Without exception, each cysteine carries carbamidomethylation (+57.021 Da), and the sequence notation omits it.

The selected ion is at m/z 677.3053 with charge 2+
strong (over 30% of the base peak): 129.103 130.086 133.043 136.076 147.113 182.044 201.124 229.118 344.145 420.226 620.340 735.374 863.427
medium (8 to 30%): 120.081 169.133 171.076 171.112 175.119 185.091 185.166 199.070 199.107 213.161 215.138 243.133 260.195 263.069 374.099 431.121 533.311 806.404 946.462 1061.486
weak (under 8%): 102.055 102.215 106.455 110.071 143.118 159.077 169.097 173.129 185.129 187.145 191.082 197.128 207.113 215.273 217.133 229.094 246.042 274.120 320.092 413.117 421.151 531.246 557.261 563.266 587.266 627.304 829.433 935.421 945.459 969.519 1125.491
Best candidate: VEDM[Oxidation]GADSLCIK [confident]
Modifications: oxidation on M4
Calculated monoisotopic mass: 1352.5952 Da
Precursor mass error: +0.6 ppm
Explained intensity: 62%
Cleavages seen: 10 of 11
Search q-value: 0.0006
Observed mass: 1352.596 Da
Identified fragments: imm. E (102.055) | y1-H2O (129.103) | y1-NH3 (130.086) | imm. C(cam) (133.043) | y1 (147.113) | a2 (201.124) | b2 (229.118) | y2 (260.195) | int(DM[Oxidation]) (263.069) | int(LC) (274.120) | int(DM[Oxidation]G) (320.092) | b3 (344.145) | y3 (420.226) | y4 (533.311) | y5 (620.340) | y6 (735.374) | y7 (806.404) | y8 (863.427) | y9-CH4SO (946.462) | y10-CH4SO (1061.486) | y10 (1125.491)

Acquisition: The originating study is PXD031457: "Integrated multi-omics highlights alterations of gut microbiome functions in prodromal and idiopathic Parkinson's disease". Recorded for this sample: organism: human gut metagenome; material: feces. The proteins were cleaved with trypsin. Run on Q Exactive HF.